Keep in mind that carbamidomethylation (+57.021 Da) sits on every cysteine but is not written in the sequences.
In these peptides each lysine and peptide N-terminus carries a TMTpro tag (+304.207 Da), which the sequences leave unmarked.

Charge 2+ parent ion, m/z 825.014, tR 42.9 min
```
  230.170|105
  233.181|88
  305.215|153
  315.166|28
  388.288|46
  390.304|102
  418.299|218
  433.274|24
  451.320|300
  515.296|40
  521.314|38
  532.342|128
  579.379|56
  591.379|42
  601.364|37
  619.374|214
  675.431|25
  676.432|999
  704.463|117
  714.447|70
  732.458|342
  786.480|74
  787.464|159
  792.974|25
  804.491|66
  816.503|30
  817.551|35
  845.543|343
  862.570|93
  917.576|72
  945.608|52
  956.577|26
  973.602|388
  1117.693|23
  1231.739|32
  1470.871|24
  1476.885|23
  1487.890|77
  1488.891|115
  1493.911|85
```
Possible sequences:
1. LNSLLQPQK [firm, 99%]
Mods: only the fixed ones
Monoisotopic mass: 1648.0169 Da
Explained intensity: 84%
Bond coverage: 8 of 8
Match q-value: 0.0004
Protein match: Autophagy-related protein 2 homolog B (ATG2B, Q96BY7)
Residues: 692-700
Species: Homo sapiens
Observed mass: 1648.013 Da
Peak annotations: y1 451.320, y2 579.379, y3 676.432, y4 804.491, y5 917.576, y7 1117.693, y8 1231.739, b1 418.299, b2 532.342, b3 619.374, b4 732.458, b5 845.543, b6 973.602, y4-18 786.480, y4-17 787.464, b3-18 601.364, b4-18 714.447, b6-17 956.577, a1 390.304, a3 591.379, a4 704.463, a5 817.551, a6 945.608, precursor-17^2 816.503, NSL internal 315.166, whole tag 305.215

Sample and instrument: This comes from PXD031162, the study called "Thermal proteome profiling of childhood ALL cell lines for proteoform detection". In terms of species, the sample is from Homo sapiens. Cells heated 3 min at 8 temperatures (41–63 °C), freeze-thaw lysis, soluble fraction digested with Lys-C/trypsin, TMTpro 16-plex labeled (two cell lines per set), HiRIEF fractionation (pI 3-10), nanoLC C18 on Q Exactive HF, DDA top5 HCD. Conditions of this sample: material: cells; health: childhood B cell precursor acute lymphoblastic leukemia; extract: soluble protein after heat treatment; fraction: 56. Proteolysis was carried out with trypsin. Spectra were acquired by HCD fragmentation; the instrument was Q Exactive HF.